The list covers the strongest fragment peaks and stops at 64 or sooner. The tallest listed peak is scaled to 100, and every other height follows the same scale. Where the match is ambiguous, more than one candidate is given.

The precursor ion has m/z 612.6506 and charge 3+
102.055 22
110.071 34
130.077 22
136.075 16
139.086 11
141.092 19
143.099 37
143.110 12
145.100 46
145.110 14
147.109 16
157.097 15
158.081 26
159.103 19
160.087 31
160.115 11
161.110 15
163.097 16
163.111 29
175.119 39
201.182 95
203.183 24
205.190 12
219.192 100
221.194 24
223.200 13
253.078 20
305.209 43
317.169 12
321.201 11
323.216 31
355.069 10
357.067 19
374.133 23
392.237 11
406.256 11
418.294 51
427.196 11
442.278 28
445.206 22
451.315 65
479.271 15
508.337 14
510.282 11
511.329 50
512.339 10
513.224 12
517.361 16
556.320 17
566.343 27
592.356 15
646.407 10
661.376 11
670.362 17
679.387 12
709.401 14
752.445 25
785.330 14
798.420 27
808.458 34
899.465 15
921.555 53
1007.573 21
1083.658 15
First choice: [iTRAQ8plex]-SSLSEETGANNPGIR (probable, 90%)
Formula: C68[13C]7H126N23[15N]O29
Theoretical neutral mass: 1834.9328 Da
Precursor mass error: -1.5 ppm
Backbone bonds with an ion: 10 of 14
Source protein: Putative acid sphingomyelinase-like phosphodiesterase 3b (C7M84_006065, A0A3R7QRD7)
Position in protein: 248-262
Organism: Penaeus vannamei
Stretches of unproven order: G8-A9, P12-I14
Explained peaks:
imm(E)	102.055
y1	175.119
b1	392.237
y4	442.278
b2	479.271
y5	556.320
b3	592.356
b4-H2O	661.376
y6	670.362
b4	679.387
y8	798.420
y9	899.465

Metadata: The biological material was derived from Penaeus vannamei. Digestion: trypsin. Tandem mass spectra were obtained on Q Exactive HF.